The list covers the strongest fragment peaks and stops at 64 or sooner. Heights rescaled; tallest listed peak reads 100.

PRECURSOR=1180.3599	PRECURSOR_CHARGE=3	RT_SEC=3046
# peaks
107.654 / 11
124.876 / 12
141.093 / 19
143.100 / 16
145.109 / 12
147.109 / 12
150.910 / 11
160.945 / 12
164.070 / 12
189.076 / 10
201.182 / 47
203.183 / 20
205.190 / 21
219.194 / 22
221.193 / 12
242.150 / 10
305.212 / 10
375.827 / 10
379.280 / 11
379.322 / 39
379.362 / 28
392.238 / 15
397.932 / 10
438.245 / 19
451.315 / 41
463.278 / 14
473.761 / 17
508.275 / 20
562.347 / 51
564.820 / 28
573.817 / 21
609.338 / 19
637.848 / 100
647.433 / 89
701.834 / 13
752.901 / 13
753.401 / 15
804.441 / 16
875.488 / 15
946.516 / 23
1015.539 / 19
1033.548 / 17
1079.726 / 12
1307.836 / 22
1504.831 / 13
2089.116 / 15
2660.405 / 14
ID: [+304.2054]-SAVQNAASIAGMVLTTEALVVEK[+304.2054]PVK[+304.2054], probable, 90%
Mods: an iTRAQ 8-plex tag on the N-terminus, an iTRAQ 8-plex tag on K23 and an iTRAQ 8-plex tag on K26
Elemental formula: C136[13C]21H272N39[15N]3O46S
Precursor error: +0.2 ppm
Protein's organism: Microcystis aeruginosa
Observed mass: 3538.058 Da
Stretches of unproven order: Q4-N5, I9-V20, V21-E22, P24-V25
Fragment annotation:
242.150	internal-IAG
305.212	intact tag
392.238	b1
451.315	y1
463.278	b2
562.347	b3
647.433	y3
804.441	b5
875.488	b6
946.516	b7
1015.539	b8-H2O
1033.548	b8
1079.726	y4
1307.836	y6

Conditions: The biological material was derived from Microcystis aeruginosa. Experimental condition: strain: FACHB-905; material: cells; medium: BG-11 with varied phosphorus; time: 7 days; mixed conditions: phosphorus 5.4 mg/L (2 replicates), 0.054 mg/L (3 replicates), 0 mg/L (3 replicates); fraction: SCX fraction 10. Protease used: trypsin. Acquisition: HCD on Q Exactive HF.